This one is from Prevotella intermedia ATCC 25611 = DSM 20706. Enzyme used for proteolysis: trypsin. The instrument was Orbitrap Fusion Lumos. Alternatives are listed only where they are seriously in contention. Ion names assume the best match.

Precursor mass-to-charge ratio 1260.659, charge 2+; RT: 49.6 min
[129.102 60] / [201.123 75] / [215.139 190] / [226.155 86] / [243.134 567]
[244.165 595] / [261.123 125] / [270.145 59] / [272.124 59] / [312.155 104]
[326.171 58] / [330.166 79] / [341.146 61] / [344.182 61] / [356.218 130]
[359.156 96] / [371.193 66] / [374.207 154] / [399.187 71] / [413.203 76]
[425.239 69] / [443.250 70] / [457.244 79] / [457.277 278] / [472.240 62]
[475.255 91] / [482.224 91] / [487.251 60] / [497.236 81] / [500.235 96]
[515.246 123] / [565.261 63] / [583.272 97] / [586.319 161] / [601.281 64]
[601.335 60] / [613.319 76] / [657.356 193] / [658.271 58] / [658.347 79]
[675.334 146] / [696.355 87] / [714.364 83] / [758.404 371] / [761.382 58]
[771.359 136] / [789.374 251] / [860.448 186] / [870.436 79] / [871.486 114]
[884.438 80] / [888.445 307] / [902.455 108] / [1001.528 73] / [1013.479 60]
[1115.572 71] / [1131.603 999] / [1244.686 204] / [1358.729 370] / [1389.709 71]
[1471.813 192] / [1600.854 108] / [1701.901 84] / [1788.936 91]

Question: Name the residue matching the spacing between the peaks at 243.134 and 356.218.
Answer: With a residue mass of 113.084, leucine or isoleucine (L/I) matches the gap of 113.084.

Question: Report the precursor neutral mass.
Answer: Result 2519.303 Da; calc: (m/z − 1.00728) × 2.

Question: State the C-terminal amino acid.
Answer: K, that is, lysine.

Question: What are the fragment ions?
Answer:
| m/z | ion |
|---|---|
| 129.10 | y1-H2O |
| 201.12 | int(LS) |
| 215.14 | a2 |
| 226.16 | y2-H2O |
| 243.13 | b2 |
| 244.17 | y2 |
| 261.12 | int(PY) |
| 312.16 | int(ELS-H2O) |
| 326.17 | int(TEI-H2O) |
| 330.17 | int(ELS) |
| 344.18 | int(TEI) |
| 356.22 | b3 |
| 359.16 | int(TAEG) |
| 374.21 | int(LPY) |
| 425.24 | b4-H2O |
| 443.25 | b4 |
| 457.28 | y5 |
| 475.26 | int(PYIT) |
| 586.32 | y6 |
| 613.32 | b6-H2O |
| 657.36 | y7 |
| 675.33 | int(PYITAE) |
| 714.36 | b7-H2O |
| 758.40 | y8 |
| 871.49 | y9 |
| 1131.60 | y11 |
| 1244.69 | y12 |
| 1358.73 | y13 |
| 1389.71 | b13 |
| 1471.81 | y14 |
| 1600.85 | y15 |
| 1701.90 | y16 |
| 1788.94 | y17 |

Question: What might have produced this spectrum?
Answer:
* IELSSTTSTEINLPYITAEGGVPK, 99%

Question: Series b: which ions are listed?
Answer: b2, b3, b4 and b13.

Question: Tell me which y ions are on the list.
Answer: y2, y5, y6, y7, y8, y9, y11, y12, y13, y14, y15, y16 and y17.

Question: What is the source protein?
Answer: Chaperone protein DnaK (dnaK, A0A2G8I9B2), residues 264 to 287.